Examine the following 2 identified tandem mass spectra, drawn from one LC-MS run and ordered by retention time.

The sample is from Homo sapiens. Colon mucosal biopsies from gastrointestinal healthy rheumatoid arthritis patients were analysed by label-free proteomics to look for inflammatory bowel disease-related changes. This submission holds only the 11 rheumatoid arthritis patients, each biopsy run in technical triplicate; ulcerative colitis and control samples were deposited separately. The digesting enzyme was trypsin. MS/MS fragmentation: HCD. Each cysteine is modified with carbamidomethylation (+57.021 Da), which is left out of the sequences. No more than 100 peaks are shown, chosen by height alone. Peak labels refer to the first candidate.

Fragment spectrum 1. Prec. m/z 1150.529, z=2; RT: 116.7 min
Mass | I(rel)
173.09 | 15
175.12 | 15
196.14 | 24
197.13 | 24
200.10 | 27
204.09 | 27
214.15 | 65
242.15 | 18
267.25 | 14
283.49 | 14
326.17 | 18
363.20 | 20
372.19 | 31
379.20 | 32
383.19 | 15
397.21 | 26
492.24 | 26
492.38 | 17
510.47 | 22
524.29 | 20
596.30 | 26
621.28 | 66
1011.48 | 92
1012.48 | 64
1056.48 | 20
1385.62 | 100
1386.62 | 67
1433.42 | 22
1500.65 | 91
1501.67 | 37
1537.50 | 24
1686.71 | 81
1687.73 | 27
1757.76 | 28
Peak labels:
internal TA 173.09
y1 175.12
internal AQ 200.10
a2 214.15
b2 242.15
b3-NH3 326.17
y3 363.20
internal TAQA 372.19
b4-NH3 397.21
y4 492.24
b5-H2O 524.29
b6-NH3 596.30
y5 621.28
y8 1011.48
y8 isotope 1012.48
y12 1385.62
y12 isotope 1386.62
y13 1500.65
y13 isotope 1501.67
y14 1686.71
y14 isotope 1687.73
y15 1757.76
Peptide matches:
- QITAQAWDGTTDYQVEETSR at M+1: probable
Cleavages seen: 10 of 19 | Protein match: 17S U2 SnRNP complex component HTATSF1 (HTATSF1, O43719) | Position in protein: 341-360 | Observed mass: 2299.043 Da (M+1 peak)

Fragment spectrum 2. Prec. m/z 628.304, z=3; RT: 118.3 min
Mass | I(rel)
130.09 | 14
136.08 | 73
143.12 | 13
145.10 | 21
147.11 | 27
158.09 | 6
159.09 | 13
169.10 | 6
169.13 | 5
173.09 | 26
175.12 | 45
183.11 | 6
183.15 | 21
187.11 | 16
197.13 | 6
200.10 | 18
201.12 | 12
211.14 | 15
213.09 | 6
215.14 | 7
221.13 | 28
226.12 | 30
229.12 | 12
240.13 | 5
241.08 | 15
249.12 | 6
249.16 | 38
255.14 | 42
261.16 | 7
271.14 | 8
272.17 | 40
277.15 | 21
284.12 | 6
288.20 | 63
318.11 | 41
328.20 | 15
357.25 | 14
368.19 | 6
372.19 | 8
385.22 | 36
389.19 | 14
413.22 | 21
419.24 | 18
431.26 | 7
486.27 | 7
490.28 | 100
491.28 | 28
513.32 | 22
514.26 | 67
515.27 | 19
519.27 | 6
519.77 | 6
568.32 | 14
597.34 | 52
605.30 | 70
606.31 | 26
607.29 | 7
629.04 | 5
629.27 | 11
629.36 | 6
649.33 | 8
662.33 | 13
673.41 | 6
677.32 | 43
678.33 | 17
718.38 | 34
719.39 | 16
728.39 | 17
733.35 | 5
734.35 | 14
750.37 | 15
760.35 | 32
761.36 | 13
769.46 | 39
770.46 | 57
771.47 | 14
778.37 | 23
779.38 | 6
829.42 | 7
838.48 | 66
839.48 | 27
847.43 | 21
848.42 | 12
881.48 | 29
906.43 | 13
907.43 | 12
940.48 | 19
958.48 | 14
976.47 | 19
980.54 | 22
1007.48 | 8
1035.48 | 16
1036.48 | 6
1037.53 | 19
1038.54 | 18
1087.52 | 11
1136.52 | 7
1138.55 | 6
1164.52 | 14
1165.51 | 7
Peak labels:
Imm-Y 136.08
y1-NH3 158.09
y1 175.12
b4-NH3^2 249.12
y2-NH3 255.14
y2 272.17
b3-NH3 368.19
b3 385.22
y3 419.24
a4 486.27
y4 490.28
y4 isotope 491.28
b4 514.26
y5 605.30
y5 isotope 606.31
a5 649.33
b5 677.32
b5 isotope 678.33
y6 718.38
y6 isotope 719.39
a6 750.37
b6-H2O 760.35
b6-H2O isotope 761.36
b6 778.37
b6 isotope 779.38
y7-H2O 829.42
y7 847.43
b7 906.43
b7 isotope 907.43
y8 976.47
a8 1007.48
b8 1035.48
b8 isotope 1036.48
y9-NH3 1087.52
a9 1136.52
b9 1164.52
Peptide matches:
- RLDEYTQEEIDAFPR at M+1: probable
Cleavages seen: 12 of 14 | Protein match: Large ribosomal subunit protein uL13m (MRPL13, Q9BYD1) | Position in protein: 154-168 | Observed mass: 1881.890 Da (M+1 peak)